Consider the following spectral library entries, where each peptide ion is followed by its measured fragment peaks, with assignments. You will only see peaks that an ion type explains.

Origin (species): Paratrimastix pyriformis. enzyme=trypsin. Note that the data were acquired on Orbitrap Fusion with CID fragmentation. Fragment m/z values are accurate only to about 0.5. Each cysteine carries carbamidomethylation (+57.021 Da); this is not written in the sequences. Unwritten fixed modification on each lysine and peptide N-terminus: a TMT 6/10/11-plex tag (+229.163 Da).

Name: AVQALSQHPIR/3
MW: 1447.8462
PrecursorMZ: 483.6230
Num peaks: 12
369.43 21 y6++
385.32 84 y3
391.17 36 b6-H2O++
400.21 26 b2 or b6++
477.67 100 prec-H2O+++
522.35 50 y4
528.29 25 b3
532.92 51 b8++
599.38 80 b4
637.89 71 b10++
650.59 27 y5
737.40 52 y6
Conf.: almost certain, 99%

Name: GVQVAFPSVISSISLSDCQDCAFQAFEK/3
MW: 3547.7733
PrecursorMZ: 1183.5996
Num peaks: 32
376.34 25 y1
505.30 28 y2
613.36 20 b4
652.32 45 y3
684.38 32 b5
685.39 15 b5 isotope
723.35 46 y4
817.07 13 y11++
831.55 100 b6
832.55 33 b6 isotope
851.53 47 y5
852.66 14 y5 isotope
998.64 29 y6
1017.87 13 y15++
1069.73 22 y7
1070.81 13 y7 isotope
1114.82 23 b9
1115.98 12 b9 isotope
1227.86 33 b10
1228.75 13 b10 isotope
1229.76 25 y8
1230.73 16 y8 isotope
1314.94 18 b11
1344.80 25 y9
1360.05 27 y22++
1449.31 32 b25++
1515.08 48 b13
1516.13 25 b13 isotope
1602.08 15 b14
1715.14 44 b15
1716.22 19 b15 isotope
1834.85 16 y13
Conf.: almost certain, 99%

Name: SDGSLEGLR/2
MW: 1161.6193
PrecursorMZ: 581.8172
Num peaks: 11
328.19 9 y3-NH3
345.27 63 y3
432.24 71 b2
572.79 65 prec-H2O++
576.30 27 b4
689.32 28 b5
731.35 100 y7
818.38 97 b6
846.38 16 y8
875.49 34 b7
988.51 30 b8
Conf.: almost certain, 99%

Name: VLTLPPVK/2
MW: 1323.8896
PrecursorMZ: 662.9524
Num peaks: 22
301.33 7 a1
329.33 19 b1
376.35 21 y1
442.35 21 b2
475.40 7 y2
515.38 5 a3
525.38 9 b3-H2O
543.40 50 b3
544.21 3 b3 isotope
572.41 27 y3
638.44 63 b4-H2O
639.43 4 b4-H2O isotope
653.95 12 prec-H2O++
656.49 49 b4
669.47 100 y4
670.53 9 y4 isotope
753.46 2 b5
782.50 15 y5
783.68 2 y5 isotope
883.71 21 y6
949.65 3 b7
996.78 25 y7
Conf.: almost certain, 99%

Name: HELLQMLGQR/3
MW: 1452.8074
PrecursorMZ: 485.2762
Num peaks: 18
305.15 23 b3++
360.25 40 y3
361.59 37 b4++
366.93 12 y6++
423.40 12 y7++
425.79 100 b5++
473.22 29 y4
474.27 9 y4 isotope
479.44 25 prec-H2O+++
491.34 19 b6++
496.28 10 b2
547.78 23 b7++
604.25 40 y5
605.36 6 y5 isotope
609.41 25 b3
722.44 16 b4
732.34 25 y6
850.49 6 b5
Conf.: almost certain, 99%